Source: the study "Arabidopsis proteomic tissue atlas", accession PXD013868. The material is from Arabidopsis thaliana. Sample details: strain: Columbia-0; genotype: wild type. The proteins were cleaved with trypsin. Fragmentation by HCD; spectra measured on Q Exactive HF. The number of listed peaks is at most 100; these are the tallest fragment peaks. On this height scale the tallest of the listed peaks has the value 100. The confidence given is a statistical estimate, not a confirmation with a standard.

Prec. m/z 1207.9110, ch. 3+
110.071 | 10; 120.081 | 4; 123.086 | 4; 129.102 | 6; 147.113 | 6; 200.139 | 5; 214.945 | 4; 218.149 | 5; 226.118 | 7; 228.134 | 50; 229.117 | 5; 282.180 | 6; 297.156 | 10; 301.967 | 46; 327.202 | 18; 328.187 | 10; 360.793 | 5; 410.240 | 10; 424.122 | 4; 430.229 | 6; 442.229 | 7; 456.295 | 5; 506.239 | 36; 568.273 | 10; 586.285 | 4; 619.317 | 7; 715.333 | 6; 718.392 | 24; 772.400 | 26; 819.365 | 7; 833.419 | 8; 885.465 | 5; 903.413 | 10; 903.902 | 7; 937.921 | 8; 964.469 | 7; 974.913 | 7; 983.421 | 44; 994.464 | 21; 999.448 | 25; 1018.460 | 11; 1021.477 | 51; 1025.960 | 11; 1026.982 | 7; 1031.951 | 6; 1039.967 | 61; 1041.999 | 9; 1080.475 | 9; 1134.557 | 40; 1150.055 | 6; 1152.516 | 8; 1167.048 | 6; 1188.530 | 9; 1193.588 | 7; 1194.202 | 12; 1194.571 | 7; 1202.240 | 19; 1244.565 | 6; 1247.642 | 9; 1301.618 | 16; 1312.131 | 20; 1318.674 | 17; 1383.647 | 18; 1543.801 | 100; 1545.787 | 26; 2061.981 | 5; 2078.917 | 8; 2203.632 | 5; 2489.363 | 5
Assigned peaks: 147.11 (y1), 218.15 (y2), 506.24 (y4), 619.32 (y5), 718.39 (y6), 833.42 (y7), 964.47 (y8), 1021.48 (y9), 1134.56 (y10), 1247.64 (y11), 1318.67 (y12), 1543.80 (y14), 772.40 (y14++), 1042.00 (y18++), 1312.13 (y23++), 228.13 (b2), 327.20 (b3), 442.23 (b4), 586.29 (b6), 999.45 (b9), 903.41 (b16++), 983.42 (b17++), 2078.92 (b18), 1039.97 (b18++), 1152.52 (b20++), 1244.57 (b22++), 129.10 (y1-H2O), 568.27 (b6-H2O), 715.33 (b7-H2O), 974.91 (b17-NH3++), 200.14 (a2), 1202.24 (precursor-NH3+++), 226.12 (int PQ), 229.12 (int EV), 297.16 (int PQA), 328.19 (int IVD), 410.24 (int IPQA), 110.07 (immonium H), 120.08 (immonium F)
Matches:
1. [Carbamyl]-AIVDSGFEHPSEVQHEC[Carbamidomethyl]IPQAILGMDVIC[Carbamidomethyl]QAK (confidence 85%)
2. none of these (confidence 15%)
Chemical formula: C155H245N43O51S3
Calculated monoisotopic mass: 3620.7062 Da
Precursor error: +1.4 ppm
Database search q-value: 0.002
Order not fixed by the main ion series: A1-I2, S5-G6, F7-H9, P10-Q14, H15-E16, P19-Q20, C29-Q30